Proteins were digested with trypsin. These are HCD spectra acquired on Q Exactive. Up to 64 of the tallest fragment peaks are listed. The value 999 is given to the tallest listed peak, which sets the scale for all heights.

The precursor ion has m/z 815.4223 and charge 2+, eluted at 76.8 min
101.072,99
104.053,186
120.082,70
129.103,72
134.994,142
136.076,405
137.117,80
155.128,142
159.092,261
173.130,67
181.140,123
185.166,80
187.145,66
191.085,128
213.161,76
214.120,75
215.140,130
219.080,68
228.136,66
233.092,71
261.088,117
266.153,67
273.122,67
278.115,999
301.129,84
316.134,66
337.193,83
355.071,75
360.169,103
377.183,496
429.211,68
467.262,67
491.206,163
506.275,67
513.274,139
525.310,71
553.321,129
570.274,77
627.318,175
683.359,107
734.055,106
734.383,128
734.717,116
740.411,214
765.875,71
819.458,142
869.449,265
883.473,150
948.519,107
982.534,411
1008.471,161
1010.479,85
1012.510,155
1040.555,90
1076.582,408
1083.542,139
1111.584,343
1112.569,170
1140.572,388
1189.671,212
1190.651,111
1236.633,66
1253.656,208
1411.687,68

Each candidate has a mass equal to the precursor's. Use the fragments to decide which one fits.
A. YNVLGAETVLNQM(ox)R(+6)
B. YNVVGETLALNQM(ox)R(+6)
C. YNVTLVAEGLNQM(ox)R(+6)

A - YNVLGAETVLNQM(ox)R(+6).

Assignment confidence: confident, 99%
Fragment assignments: {"Imm-Q": 101.07, "Imm-M": 104.05, "Imm-Y": 136.08, "y1": 181.14, "b2-NH3": 261.09, "b2": 278.12, "b3": 377.18, "y4-CH4SO": 506.28, "y4": 570.27, "y5": 683.36, "y7": 883.47, "y8-CH4SO": 948.52, "y8": 1012.51, "y10-CH4SO": 1076.58, "y9": 1083.54, "y10": 1140.57, "y11-NH3": 1236.63, "y11": 1253.66}